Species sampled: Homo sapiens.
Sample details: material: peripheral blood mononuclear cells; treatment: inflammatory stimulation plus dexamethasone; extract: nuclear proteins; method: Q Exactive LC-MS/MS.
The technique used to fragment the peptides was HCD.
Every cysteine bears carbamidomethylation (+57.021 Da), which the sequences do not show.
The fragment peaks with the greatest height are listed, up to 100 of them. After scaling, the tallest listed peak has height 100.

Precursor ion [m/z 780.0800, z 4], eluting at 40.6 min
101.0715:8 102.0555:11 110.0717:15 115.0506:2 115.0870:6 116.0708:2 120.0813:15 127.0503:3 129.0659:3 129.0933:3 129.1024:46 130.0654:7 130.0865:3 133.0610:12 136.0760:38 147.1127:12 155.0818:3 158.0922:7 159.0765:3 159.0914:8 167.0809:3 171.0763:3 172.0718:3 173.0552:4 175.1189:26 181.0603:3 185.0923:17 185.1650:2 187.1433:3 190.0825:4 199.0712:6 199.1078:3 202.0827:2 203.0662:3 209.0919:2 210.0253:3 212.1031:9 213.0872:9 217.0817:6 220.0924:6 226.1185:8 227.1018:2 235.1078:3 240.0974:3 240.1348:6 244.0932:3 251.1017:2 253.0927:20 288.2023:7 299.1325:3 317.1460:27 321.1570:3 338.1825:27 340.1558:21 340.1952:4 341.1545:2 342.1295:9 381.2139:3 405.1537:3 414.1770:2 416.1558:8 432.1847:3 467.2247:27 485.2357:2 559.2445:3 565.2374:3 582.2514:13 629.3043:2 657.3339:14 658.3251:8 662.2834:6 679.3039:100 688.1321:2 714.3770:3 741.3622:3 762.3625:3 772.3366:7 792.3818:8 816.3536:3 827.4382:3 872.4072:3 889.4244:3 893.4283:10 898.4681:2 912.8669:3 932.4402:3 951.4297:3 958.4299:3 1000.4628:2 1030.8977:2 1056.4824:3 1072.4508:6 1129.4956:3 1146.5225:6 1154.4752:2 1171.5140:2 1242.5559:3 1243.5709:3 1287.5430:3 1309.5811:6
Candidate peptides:
1. PNKDTSENADGQSDEN(+0.98)KDDYTIPDEYR, probability 65%
2. PNKDTSENADGQ(+0.98)SDENKDDYTIPDEYR, probability 25%
3. PNKDTSENADGQSDENKDDYTIPDEYR at M+1, probability 10%
Organism: Homo sapiens
Peak annotations, taking the likeliest candidate:
Imm-Q	101.0715
Imm-E	102.0555
Imm-Y	136.0760
y1-NH3+	158.0922
DG internal	173.0552
y1+	175.1189
PD-CO internal	185.0923
DT-H2O internal	199.0712
SD internal	203.0662
b2+	212.1031
PD internal	213.0872
DT internal	217.0817
EN internal	244.0932
y2-NH3+	321.1570
y2+	338.1825
y5++	340.1558
b3+	340.1952
PDE internal	342.1295
y3+	467.2247
b11++	565.2374
y4+	582.2514
y5-NH3+	662.2834
y5+	679.3039
b7+	772.3366
y6+	792.3818
y7+	893.4283
y8+	1056.4824
b10+	1072.4508
b11+	1129.4956
b21-H2O++	1154.4752
y9+	1171.5140